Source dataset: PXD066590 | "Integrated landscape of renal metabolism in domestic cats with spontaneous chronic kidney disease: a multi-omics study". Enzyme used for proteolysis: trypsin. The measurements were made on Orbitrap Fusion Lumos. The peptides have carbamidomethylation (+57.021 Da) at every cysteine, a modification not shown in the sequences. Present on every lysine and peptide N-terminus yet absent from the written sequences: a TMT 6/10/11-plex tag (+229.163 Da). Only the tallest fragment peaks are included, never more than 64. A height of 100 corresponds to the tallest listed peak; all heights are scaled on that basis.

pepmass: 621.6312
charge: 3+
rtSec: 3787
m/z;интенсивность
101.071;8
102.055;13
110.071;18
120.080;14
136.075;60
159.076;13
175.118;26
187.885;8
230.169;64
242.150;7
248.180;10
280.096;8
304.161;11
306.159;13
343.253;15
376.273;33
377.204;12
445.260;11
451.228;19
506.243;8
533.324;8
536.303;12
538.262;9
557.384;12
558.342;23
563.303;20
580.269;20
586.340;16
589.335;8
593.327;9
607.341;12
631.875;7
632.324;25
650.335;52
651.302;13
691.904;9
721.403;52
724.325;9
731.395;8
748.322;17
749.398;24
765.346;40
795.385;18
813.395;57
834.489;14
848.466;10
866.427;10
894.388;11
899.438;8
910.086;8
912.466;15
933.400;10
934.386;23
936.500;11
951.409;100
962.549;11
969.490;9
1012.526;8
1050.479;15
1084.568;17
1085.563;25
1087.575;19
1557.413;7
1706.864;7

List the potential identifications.
M[Oxidation]VSSYVGENAEFER
Match confidence: 0.99

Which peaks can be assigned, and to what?
175.118: y1 +R, 304.161: y2 +E, 451.228: y3 +F, 580.269: y4 +E, 651.302: y5 +A, 765.346: y6 +N, 894.388: y7 +E, 951.409: y8 +G, 1050.479: y9 +V, 377.204: b1 +M[Oxidation], 563.303: b3 +VS, 650.335: b4 +S, 813.395: b5 +Y, 912.466: b6 +V, 969.490: b7 +G, 748.322: y6-NH3, 933.400: y8-H2O, 934.386: y8-NH3, 586.340: b4-CH4SO, 632.324: b4-H2O, 749.398: b5-CH4SO, 795.385: b5-H2O, 848.466: b6-CH4SO, 102.055: immonium E, 120.080: immonium F, 136.075: immonium Y, 230.169: whole tag

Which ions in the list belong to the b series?
b1, b3, b4, b5, b6 and b7.

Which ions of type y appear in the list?
y1, y2, y3, y4, y5, y6, y7, y8 and y9.

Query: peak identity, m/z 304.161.
The peak at m/z 304.161 belongs to y2, i.e. the last 2 residues (ER), charge 1+.

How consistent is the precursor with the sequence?
The calculated m/z equals 621.6312; accordingly, the error equals -0.1 ppm.